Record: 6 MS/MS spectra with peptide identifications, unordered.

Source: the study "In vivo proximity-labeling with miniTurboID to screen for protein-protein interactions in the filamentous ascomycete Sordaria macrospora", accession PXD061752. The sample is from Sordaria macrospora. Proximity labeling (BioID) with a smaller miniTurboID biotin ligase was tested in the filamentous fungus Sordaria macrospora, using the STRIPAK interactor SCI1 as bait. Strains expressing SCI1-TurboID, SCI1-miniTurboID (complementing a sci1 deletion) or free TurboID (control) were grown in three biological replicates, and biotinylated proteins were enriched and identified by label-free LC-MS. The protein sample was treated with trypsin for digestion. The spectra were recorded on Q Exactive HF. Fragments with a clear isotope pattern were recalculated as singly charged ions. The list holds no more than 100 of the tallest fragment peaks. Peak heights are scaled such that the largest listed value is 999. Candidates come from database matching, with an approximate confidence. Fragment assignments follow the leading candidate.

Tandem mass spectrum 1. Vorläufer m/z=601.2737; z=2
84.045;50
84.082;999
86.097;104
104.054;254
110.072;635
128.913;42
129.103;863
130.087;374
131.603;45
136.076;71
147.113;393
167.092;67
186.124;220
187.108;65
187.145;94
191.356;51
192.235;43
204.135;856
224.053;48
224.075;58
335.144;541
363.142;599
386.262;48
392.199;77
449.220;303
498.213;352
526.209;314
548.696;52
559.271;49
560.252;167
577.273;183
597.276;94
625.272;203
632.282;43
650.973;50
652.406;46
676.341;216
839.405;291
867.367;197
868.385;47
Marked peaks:
y(1)+ +K 147.11
y(2)+ +G 204.14
y(4)+ +GM 392.20
y(5)+ +G 449.22
y(6)+ +Q 577.27
y(7)+ +V 676.34
y(8)+ +Y 839.41
b(4)+ 363.14
b(5)+ +Y 526.21
b(6)+ +V 625.27
b(9)+ +QGG 867.37
y(1)-H2O+ 129.10
y(1)-NH3+ 130.09
y(2)-H2O+ 186.12
y(2)-NH3+ 187.11
y(6)-NH3+ 560.25
a(1)+ 84.05
a(4)+ 335.14
a(5)+ 498.21
a(6)+ 597.28
K-NH3 immonium 84.08
M immonium 104.05
H immonium 110.07
Y immonium 136.08
Rank 1: [Gln->pyro-Glu]-QGGHYVQGGMGK
Match confidence: very strong

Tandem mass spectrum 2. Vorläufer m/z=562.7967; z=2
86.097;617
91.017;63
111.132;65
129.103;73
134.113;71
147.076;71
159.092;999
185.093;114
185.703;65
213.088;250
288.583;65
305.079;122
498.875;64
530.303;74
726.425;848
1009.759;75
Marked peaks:
y(5)+ 530.30
y(7)+ +PV 726.43
b(2)+ +DP 213.09
a(2)+ 185.09
L/I immonium 86.10
W immonium 159.09
Rank 1: DPWPVAGNLR
Match confidence: strong

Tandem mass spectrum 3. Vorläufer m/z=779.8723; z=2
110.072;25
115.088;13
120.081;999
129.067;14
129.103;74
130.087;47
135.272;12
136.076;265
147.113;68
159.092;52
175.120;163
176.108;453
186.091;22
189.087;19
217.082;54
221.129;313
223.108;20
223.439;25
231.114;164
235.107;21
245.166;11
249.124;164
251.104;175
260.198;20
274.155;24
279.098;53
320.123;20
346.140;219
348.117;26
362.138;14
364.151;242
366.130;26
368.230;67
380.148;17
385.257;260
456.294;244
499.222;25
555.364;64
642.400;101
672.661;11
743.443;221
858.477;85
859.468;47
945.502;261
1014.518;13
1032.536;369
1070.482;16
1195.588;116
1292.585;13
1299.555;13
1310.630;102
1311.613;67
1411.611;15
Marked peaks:
y(1)+ +R 175.12
y(3)+ +PI 385.26
y(4)+ +A 456.29
y(5)+ +V 555.36
y(6)+ +S 642.40
y(7)+ +T 743.44
y(8)+ +D 858.48
y(9)+ +S 945.50
y(10)+ +S 1032.54
y(12)+ +DY 1310.63
b(2)+ +FT 249.12
b(3)+ +D 364.15
y(3)-NH3+ 368.23
y(10)-H2O+ 1014.52
b(2)-H2O+ 231.11
b(3)-H2O+ 346.14
a(2)+ 221.13
internal TS 189.09
internal TD 217.08
internal YS-CO 223.11
internal YS 251.10
internal DY 279.10
internal DYS-H2O 348.12
internal TDY-H2O 362.14
internal DYS 366.13
internal TDY 380.15
F immonium 120.08
Y immonium 136.08
Rank 1: FTDYSSDTSVAPIR
Match confidence: very strong

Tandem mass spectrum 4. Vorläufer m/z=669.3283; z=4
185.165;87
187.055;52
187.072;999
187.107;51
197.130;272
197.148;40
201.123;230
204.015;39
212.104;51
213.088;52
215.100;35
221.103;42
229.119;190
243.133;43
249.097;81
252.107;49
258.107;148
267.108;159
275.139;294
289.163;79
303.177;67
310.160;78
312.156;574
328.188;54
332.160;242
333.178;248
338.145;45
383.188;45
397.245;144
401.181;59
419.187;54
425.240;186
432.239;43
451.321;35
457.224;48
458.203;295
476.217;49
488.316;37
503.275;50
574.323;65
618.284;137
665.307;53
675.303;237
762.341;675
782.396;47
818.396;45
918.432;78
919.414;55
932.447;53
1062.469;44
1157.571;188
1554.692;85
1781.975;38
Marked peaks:
y(3)+ +GEK 333.18
y(4)+ +V 432.24
y(5)+ +A 503.28
y(6)+ +A 574.32
y(11)+ 1157.57
y(15)++ 818.40
b(2)+ +DA 187.07
b(3)+ +A 258.11
internal APVD 383.19
internal DIVE 457.22
Rank 1: DAAPVDIVEEVQHNPNDKEAAVGEK
Match confidence: strong

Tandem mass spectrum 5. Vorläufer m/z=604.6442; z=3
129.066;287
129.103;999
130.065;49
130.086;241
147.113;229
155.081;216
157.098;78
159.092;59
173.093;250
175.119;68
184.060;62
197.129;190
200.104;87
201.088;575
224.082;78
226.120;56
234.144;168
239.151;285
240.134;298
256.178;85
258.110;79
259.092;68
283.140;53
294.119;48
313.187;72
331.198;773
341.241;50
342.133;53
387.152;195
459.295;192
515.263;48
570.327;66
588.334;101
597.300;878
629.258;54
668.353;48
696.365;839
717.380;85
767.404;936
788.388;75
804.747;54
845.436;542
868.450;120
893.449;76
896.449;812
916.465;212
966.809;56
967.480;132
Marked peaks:
y(1)+ +K 147.11
y(2)+ +S 234.14
y(3)+ +P 331.20
y(4)+ +K 459.30
y(5)+ +E 588.33
y(6)+ +E 717.38
y(8)+ +GA 845.44
y(9)+ +A 916.47
b(2)+ +VR 256.18
b(5)+ +PED 597.30
b(6)+ +V 696.37
b(7)+ +A 767.40
b(8)+ +E 896.45
b(9)+ +A 967.48
y(1)-H2O+ 129.10
y(1)-NH3+ 130.09
y(3)-H2O+ 313.19
y(3)-H2O++ 157.10
y(5)-H2O+ 570.33
b(2)-NH3+ 239.15
a(8)+ 868.45
internal AG 129.07
internal AE-CO 173.09
internal AGA 200.10
internal AE 201.09
internal EAG 258.11
internal EE 259.09
internal GAEE 387.15
Rank 1: VRPEDVAEAGAEEKPSK
Match confidence: very strong

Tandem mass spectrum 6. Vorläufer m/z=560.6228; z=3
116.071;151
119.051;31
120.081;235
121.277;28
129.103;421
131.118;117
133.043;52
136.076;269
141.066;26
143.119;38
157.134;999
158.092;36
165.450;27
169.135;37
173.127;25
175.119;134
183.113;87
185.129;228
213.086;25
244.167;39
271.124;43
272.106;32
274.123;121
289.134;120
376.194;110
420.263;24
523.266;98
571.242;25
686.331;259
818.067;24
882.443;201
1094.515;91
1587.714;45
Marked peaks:
y(1)+ +R 175.12
y(3)+ +SN 376.19
y(4)+ +F 523.27
y(5)+ +Y 686.33
y(7)+ +PV 882.44
y(9)+ +PD 1094.52
b(2)+ +AI 185.13
y(1)-NH3+ 158.09
a(2)+ 157.13
internal PD 213.09
internal IC[Carbamidomethyl] 274.12
internal C[Carbamidomethyl]K 289.13
F immonium 120.08
C(cam) immonium 133.04
Y immonium 136.08
Rank 1: AIIC[Carbamidomethyl]KPDPVYFSNR
Match confidence: very strong